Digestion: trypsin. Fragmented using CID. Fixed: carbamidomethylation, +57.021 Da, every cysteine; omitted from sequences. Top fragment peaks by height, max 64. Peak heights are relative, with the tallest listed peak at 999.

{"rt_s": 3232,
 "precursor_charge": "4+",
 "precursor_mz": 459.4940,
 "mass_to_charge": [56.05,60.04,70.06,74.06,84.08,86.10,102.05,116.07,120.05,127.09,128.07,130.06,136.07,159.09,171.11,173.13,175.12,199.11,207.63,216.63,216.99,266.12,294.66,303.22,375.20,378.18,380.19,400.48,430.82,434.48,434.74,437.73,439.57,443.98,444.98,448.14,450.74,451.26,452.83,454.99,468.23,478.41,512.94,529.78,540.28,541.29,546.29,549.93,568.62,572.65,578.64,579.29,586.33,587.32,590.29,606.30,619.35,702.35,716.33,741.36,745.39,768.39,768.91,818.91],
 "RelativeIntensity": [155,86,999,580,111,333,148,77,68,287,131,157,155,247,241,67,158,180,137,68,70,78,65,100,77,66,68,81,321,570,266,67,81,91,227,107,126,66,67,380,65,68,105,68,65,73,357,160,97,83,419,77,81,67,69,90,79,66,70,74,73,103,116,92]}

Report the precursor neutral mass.
Mass (neutral) 1833.947 Da, computed as (m/z − 1.00728) × 4.

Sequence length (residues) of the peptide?
Length: 15 residues.

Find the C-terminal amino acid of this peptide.
Arginine, written R.

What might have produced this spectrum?
TPTSIRPFWTSEEKR
ID confidence: confident, 99%

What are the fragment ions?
[(60.04, "imm(S)"), (70.06, "imm(P)"), (74.06, "a1"), (84.08, "imm(K-NH3)"), (86.10, "imm(L/I)"), (102.05, "imm(E)"), (159.09, "imm(W)"), (171.11, "a2"), (175.12, "y1"), (199.11, "b2"), (207.63, "y3-H2O 2+"), (303.22, "y2"), (450.74, "b8 2+"), (454.99, "precursor-H2O 4+"), (468.23, "y7 2+"), (546.29, "y13 3+"), (578.64, "y14 3+"), (590.29, "y9 2+"), (702.35, "b12 2+"), (768.39, "y12 2+"), (818.91, "y13 2+")]